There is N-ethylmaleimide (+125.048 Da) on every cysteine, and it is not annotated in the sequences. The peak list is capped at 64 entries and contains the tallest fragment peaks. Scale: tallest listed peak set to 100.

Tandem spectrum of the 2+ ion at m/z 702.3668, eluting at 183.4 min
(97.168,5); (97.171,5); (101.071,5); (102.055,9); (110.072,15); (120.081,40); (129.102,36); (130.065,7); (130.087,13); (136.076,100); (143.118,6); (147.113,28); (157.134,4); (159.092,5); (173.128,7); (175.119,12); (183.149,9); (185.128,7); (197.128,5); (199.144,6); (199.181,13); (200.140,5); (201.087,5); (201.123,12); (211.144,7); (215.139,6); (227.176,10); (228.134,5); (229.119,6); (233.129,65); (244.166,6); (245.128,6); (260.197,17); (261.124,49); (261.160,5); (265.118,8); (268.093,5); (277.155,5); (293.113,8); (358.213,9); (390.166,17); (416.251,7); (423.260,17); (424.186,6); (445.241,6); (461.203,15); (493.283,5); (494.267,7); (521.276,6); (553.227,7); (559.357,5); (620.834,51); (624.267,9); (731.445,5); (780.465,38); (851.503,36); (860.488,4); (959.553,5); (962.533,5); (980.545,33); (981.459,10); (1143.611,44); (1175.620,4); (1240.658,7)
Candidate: YPYEAPFIYLK
Confidence: high
Modifications: none
Molecular formula: C72H98N12O17
Monoisotopic mass: 1402.7173 Da
Bond coverage: 8 of 10
Protein: Putative ATP-dependent RNA helicase DHX57 (Dmel\CG1582, Q9VZ55)
Location: 307-317
Observed mass: 1402.719 Da
Labelled peaks:
- imm Y, 136.076
- a2, 233.129
- y10^2, 620.834
- b2, 261.124
- y9, 1143.611
- imm F, 120.081
- y6, 780.465
- y7, 851.503
- y1-18, 129.102
- y8, 980.545
- y1, 147.113
- y2, 260.197
- int PYE, 390.166
- y3, 423.260
- int PYEA, 461.203
- y1-17, 130.087
- b5, 624.267
- int PFI, 358.213
- imm E, 102.055
- int YE-28, 265.118
- int YE, 293.113
- b4, 553.227
- y10, 1240.658
- int PFIY, 521.276
- b3, 424.186
- int PF, 245.128
- int IY, 277.155
- int EA, 201.087
- y8-18, 962.533
- int FI, 261.160

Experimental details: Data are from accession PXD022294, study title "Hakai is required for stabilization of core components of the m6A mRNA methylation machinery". The analysed material came from Drosophila melanogaster. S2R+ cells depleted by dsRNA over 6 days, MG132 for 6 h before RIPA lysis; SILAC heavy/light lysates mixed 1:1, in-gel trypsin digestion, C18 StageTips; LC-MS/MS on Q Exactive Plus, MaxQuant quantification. The proteins were cleaved with trypsin. The mass spectrometer used was Q Exactive Plus, with HCD as the fragmentation method.